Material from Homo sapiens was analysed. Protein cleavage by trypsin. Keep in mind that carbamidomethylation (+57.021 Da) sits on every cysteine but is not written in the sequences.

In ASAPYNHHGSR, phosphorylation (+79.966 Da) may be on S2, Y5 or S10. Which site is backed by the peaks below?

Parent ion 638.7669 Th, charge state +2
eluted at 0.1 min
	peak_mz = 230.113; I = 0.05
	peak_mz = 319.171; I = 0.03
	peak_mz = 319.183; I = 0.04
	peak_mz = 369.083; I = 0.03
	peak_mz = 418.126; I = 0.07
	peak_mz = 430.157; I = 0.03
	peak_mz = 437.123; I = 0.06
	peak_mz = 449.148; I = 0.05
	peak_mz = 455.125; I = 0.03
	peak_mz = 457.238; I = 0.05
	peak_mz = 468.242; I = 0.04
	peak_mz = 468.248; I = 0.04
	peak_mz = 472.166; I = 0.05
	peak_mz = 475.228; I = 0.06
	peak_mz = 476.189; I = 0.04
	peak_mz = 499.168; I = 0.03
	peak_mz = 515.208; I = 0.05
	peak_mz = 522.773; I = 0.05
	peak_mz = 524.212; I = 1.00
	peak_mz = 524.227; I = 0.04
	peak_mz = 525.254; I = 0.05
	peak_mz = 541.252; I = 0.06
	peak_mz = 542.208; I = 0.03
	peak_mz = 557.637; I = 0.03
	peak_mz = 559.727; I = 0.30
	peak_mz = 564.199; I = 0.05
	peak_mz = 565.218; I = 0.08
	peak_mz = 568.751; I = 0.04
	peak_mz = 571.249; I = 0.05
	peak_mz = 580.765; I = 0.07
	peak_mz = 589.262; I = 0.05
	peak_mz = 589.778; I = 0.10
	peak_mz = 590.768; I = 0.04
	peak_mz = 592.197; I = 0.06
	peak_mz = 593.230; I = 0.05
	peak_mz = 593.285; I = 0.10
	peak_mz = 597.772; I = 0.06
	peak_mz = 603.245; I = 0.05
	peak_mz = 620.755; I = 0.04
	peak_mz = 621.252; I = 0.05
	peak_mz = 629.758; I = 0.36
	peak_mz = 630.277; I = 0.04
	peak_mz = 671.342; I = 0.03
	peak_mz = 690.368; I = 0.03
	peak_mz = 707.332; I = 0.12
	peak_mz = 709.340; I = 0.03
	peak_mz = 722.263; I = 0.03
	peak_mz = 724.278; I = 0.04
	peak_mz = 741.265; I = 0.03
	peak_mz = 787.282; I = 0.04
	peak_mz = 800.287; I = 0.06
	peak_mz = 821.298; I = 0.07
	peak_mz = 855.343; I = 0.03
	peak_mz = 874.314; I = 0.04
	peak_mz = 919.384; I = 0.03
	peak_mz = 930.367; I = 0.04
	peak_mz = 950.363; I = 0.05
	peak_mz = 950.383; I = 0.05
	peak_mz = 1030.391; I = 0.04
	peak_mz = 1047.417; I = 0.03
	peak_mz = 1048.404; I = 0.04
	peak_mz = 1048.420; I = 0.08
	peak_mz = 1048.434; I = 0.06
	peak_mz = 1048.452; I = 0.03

With the modification on Y5 there is a fit to b3 at 230.113, y8^2+ at 524.212 and y9^2+ at 559.727; with it on S2 there is not. There is a fit between y5 at 593.285, y6 at 707.332 and b7 at 821.298 and Y5, and none between y5 at 593.285, y6 at 707.332 and b7 at 821.298 and S10. The modification lies on Y5, hence ASAPY[Phospho]NHHGSR.

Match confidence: very strong, 99%
Fragment annotation:
* 319.171 = y3
* 593.285 = y5
* 707.332 = y6
* 950.363 = y7
* 1047.417 = y8
* 524.212 = y8^2+
* 559.727 = y9^2+
* 603.245 = y10^2+
* 230.113 = b3
* 821.298 = b7
* 1030.391 = y8-NH3
* 515.208 = y8-H2O^2+
* 589.778 = p-H3PO4^2+
* 629.758 = p-H2O^2+